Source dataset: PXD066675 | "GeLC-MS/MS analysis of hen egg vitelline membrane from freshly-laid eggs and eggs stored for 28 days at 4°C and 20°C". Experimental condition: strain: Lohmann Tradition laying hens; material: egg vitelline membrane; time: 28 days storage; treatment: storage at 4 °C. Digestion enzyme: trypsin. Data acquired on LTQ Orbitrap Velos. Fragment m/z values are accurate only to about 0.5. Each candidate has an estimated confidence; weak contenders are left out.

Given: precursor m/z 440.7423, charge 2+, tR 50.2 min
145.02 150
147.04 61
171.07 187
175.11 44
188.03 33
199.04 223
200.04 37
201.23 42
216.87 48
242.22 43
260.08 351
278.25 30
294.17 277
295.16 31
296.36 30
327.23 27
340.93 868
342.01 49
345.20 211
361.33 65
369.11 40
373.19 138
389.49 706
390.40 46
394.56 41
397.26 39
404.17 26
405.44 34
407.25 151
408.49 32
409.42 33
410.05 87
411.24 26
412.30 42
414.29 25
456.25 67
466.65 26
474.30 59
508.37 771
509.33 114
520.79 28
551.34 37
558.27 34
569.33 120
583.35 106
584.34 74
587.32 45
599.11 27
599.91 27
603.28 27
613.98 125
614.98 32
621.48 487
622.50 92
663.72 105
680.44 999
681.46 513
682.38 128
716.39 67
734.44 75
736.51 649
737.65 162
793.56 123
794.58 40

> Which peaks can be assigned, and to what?
145.02 b2 | 147.04 y1 | 260.08 b3 | 294.17 y2 | 345.20 a4 | 373.19 b4 | 397.26 y7++ | 407.25 y3 | 456.25 b5-H2O | 474.30 b5 | 508.37 y4 | 509.33 y4 isotope | 569.33 b6-H2O | 587.32 b6 | 621.48 y5 | 622.50 y5 isotope | 716.39 b7-H2O | 734.44 b7 | 736.51 y6 | 737.65 y6 isotope | 793.56 y7 | 794.58 y7 isotope

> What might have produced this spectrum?
SGDITIFK (confidence 0.99)

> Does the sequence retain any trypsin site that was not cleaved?
There are none.

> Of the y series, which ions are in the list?
y1, y2, y3, y4, y5, y6 and y7.

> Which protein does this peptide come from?
Mucin-6 (MUC6, F1NBL0), residues 439 to 446; it is shared, with other genes numbering 1.

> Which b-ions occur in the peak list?
b2, b3, b4, b5, b6 and b7.